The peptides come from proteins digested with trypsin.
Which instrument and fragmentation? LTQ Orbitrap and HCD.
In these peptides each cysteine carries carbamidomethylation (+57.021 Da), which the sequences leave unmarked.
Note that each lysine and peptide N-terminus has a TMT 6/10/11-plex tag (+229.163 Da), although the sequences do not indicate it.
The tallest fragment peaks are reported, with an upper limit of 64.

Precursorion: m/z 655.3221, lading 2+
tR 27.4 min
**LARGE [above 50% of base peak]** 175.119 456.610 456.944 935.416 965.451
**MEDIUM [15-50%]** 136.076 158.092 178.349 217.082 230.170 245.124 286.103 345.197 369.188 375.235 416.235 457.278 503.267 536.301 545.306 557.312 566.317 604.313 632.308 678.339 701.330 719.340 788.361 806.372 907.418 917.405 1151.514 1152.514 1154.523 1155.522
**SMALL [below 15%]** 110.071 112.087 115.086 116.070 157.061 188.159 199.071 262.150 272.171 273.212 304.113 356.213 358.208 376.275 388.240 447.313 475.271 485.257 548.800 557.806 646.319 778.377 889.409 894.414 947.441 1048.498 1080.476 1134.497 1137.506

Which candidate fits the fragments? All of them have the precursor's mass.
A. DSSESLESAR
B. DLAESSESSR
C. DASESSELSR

Option C, DASESSELSR. Per candidate, the matched b and y ions number 3 for A, 5 for B and 14 for C.

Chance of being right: 0.99
Fragment matches: y1 (175.119), y9 (965.451), b7 (935.416), b4 (632.308), whole tag (230.170), b1 (345.197), b6 (806.372), b5 (719.340), y1-NH3 (158.092), y3 (375.235), a7 (907.418), y6 (678.339), y2-NH3 (245.124), b3 (503.267), b6-H2O (788.361), internal SES-H2O (286.103), b7-H2O (917.405), b2 (416.235), a4 (604.313), internal SE (217.082), b5-H2O (701.330), y8 (894.414), y9-H2O (947.441), a6 (778.377), immonium R-NH3 (112.087), precursor-H2O 2+ (646.319), y2 (262.150), internal SES (304.113), a2 (388.240), internal SE-H2O (199.071), y3-NH3 (358.208), b8 (1048.498), b3-H2O (485.257), a3 (475.271)